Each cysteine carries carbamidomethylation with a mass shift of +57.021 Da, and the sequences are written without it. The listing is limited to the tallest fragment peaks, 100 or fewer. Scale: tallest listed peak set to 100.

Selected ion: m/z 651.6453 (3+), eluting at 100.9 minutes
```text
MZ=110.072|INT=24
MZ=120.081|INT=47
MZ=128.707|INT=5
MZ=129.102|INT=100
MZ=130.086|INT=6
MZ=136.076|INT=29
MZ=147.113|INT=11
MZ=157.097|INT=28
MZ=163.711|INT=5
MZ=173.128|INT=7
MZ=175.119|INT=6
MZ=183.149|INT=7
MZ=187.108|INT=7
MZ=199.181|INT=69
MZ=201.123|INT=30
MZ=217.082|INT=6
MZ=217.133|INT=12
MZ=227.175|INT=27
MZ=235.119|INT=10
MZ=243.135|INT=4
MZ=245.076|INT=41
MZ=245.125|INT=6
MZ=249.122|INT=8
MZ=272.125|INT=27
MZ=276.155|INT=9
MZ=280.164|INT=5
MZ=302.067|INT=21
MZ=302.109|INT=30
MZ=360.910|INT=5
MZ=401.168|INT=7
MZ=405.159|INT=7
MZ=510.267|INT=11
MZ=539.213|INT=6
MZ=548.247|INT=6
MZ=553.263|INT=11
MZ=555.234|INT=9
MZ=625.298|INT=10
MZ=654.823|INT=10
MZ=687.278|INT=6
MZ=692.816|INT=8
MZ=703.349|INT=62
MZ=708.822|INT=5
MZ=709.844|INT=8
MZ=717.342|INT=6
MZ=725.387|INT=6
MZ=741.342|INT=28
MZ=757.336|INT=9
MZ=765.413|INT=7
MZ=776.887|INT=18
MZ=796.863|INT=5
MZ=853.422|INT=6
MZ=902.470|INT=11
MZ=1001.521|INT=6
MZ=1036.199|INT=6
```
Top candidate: GVDEFPFCVHLVSW(kyn)EK
Confidence in the match: fairly high
Elemental formula: C90H129N21O26S | Precursor mass error: +0.1 ppm | Share of listed intensity explained: 51% | Order not shown by the fragments: G1-V2, F7-V9, L11-V12, S13-W14
Explained peaks:
  147.113 y1 +K
  276.155 y2 +E
  553.263 y4 +SW(kyn)
  765.413 y6 +LV
  902.470 y7 +H
  654.823 y10(2+) +FCV
  703.349 y11(2+) +P
  776.887 y12(2+) +F
  157.097 b2 +GV
  272.125 b3 +D
  401.168 b4 +E
  130.086 y1-17
  129.102 a2
  187.108 int(VS)
  217.082 int(DE-28)
  245.076 int(DE)
  405.159 int(PFC)
  110.072 immonium H
  120.081 immonium F

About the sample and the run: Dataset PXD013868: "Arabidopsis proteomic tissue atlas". This sample is of Arabidopsis thaliana origin. Recorded for this sample: strain: Columbia-0; genotype: wild type. Protein digestion was performed with trypsin. Acquired on Q Exactive HF with HCD.